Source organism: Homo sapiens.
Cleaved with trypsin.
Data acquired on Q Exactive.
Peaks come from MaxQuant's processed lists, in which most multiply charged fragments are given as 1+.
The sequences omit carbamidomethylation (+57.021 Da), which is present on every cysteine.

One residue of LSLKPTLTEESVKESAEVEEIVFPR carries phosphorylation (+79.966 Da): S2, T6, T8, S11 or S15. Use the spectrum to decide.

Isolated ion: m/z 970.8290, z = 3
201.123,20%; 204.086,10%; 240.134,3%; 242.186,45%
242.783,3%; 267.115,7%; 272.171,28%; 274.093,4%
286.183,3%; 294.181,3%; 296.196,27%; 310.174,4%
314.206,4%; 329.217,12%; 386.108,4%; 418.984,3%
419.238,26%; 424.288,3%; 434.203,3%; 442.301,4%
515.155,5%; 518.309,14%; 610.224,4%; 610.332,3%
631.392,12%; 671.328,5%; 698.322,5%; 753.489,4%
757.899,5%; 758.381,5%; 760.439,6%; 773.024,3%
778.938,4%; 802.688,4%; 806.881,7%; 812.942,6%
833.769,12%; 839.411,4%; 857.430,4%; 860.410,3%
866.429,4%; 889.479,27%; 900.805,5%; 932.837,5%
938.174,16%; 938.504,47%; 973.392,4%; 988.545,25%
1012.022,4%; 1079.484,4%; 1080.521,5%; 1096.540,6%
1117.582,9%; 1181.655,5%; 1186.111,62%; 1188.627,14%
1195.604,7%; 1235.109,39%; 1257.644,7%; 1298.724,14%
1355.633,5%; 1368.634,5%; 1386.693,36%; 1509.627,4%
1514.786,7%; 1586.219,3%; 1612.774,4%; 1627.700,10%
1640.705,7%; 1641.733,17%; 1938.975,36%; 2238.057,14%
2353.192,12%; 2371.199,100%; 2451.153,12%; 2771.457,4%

S15 bears the modification, and the peptide is LSLKPTLTEESVKES[Phospho]AEVEEIVFPR. Putting the modification on S15 matches y13++ at 806.881, b12 at 1298.724 and y11 at 1355.633; putting it on S11 does not. The ions y13++ at 806.881, b12 at 1298.724 and y11 at 1355.633 fit S15 and not T8. The fragment evidence, y13++ at 806.881, b12 at 1298.724 and y11 at 1355.633, agrees with S15 but not with T6.

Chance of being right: 0.99
Ions assigned: 201.123 = b2; 242.186 = internal-LK; 272.171 = y2; 296.196 = b3-H2O; 314.206 = b3; 329.217 = internal-SLK; 419.238 = y3; 424.288 = b4-H2O; 442.301 = b4; 518.309 = y4; 631.392 = y5; 671.328 = internal-PTLTEE; 753.489 = b7; 757.899 = y13-H3PO4++; 760.439 = y6; 806.881 = y13++; 812.942 = b15-H3PO4++; 866.429 = y22+++; 889.479 = y7; 938.174 = prec-H3PO4+++; 938.504 = prec-H3PO4+++ isotope; 988.545 = y8; 1079.484 = y18++; 1117.582 = y9; 1181.655 = b11-H2O; 1186.111 = y21-H3PO4++; 1188.627 = y10; 1235.109 = y21++; 1257.644 = y11-H3PO4; 1298.724 = b12; 1355.633 = y11; 1386.693 = y12-H3PO4; 1514.786 = y13-H3PO4; 1612.774 = y13; 2371.199 = y21-H3PO4; 2451.153 = y21-H2O